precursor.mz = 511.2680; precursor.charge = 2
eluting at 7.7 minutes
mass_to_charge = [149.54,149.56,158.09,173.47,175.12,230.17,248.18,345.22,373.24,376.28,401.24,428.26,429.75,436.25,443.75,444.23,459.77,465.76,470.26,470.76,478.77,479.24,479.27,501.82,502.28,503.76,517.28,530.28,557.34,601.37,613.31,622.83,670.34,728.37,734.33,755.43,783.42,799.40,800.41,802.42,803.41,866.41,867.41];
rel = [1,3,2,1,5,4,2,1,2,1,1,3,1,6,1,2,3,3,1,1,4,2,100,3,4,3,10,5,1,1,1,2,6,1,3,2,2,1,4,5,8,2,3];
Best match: (tmt)-GNEM(ox)GLR
ID confidence: 90%
Molecular formula: C38[13C]4H73N12[15N]O14S
Calculated monoisotopic mass: 1020.5225 Da
Error: -1.0 ppm
Share of listed intensity explained: 64%
Organism: Chaetomium thermophilum
Precursor neutral mass: 1020.521 Da
Order taken from the database: G1-N2
Labelled peaks: 175.12 = y1, 345.22 = y3, 401.24 = b2, 530.28 = b3, 734.33 = b5, 158.09 = y1-17, 428.26 = y4-64, 613.31 = b4-64, 670.34 = b5-64, 783.42 = b6-64, 373.24 = a2, 502.28 = a3, 479.27 = precursor-64^2, 230.17 = cleaved tag

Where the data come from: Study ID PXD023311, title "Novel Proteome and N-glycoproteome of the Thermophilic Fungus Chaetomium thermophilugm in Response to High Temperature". Taxonomy: Thermochaetoides thermophila. Sample details: strain: CGMCC 3.17990; material: mycelium; medium: CCM medium; time: 3 days growth; temperature: 30, 50 and 55 °C mixed in one TMT set; fraction: 15. Proteins were subjected to digestion with trypsin. The measurements used Q Exactive Plus as the mass spectrometer and HCD for fragmentation.